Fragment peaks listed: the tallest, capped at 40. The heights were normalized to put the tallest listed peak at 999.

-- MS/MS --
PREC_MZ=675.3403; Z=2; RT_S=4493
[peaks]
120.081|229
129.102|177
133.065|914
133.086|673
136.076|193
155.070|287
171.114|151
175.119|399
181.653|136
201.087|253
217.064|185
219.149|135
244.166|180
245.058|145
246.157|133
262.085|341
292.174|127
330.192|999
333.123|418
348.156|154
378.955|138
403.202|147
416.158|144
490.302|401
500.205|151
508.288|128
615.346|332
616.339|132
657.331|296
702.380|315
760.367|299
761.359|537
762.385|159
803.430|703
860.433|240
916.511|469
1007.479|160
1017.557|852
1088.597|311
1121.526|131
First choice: M[Oxidation]NATLTSPELTR
Est. probability: 0.99
Next best: none in contention
Mods: oxidation on M1
Elemental formula: C55H96N16O21S
Calculated mass: 1348.6657 Da
Precursor error: +0.3 ppm
Intensity explained: 36%
Bonds covered: 7 of 11
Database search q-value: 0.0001
Neutral mass: 1348.666 Da
Annotated peaks: y1 175.12 | y5 615.35 | y6 702.38 | y7 803.43 | y8 916.51 | y9 1017.56 | y10 1088.60 | b2 262.09 | b3 333.12 | b2-NH3 245.06 | b4-H2O 416.16

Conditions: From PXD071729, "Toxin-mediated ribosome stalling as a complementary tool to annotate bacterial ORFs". Sample source (organism): Mycobacterium tuberculosis H37Rv. enzyme=trypsin. Instrument used: Orbitrap Eclipse.